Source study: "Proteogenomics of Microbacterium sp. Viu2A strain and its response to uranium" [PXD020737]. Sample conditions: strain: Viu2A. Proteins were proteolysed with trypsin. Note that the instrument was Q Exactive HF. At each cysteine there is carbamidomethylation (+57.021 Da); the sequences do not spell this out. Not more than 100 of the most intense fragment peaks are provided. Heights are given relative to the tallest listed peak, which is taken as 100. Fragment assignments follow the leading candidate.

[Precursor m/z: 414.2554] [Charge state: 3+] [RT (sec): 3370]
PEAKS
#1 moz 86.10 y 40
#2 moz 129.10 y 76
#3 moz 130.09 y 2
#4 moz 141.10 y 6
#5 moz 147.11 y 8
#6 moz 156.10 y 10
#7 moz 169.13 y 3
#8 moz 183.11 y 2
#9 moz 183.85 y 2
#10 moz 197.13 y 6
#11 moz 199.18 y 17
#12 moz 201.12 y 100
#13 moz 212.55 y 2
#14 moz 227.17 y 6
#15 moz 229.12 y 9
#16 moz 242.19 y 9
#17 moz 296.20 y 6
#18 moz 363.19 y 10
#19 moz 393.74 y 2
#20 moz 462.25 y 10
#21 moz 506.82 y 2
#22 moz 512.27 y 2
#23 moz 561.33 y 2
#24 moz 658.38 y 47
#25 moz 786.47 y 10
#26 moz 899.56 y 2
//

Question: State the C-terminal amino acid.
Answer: K = lysine.

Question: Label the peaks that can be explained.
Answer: 147.11 y1 | 363.19 y3 | 462.25 y4 | 561.33 y5 | 658.38 y6 | 786.47 y7 | 393.74 y7^2+ | 899.56 y8 | 506.82 y9^2+ | 229.12 b2 | 129.10 y1-H2O | 130.09 y1-NH3 | 201.12 a2 | 169.13 PV-CO internal | 197.13 PV internal | 199.18 II-CO internal | 227.17 II internal | 242.19 LK internal | 296.20 PVV internal | 512.27 PVVSE internal | 86.10 immonium L/I

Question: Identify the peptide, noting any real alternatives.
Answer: DIILKPVVSEK 99%

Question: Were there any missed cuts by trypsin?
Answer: No, none.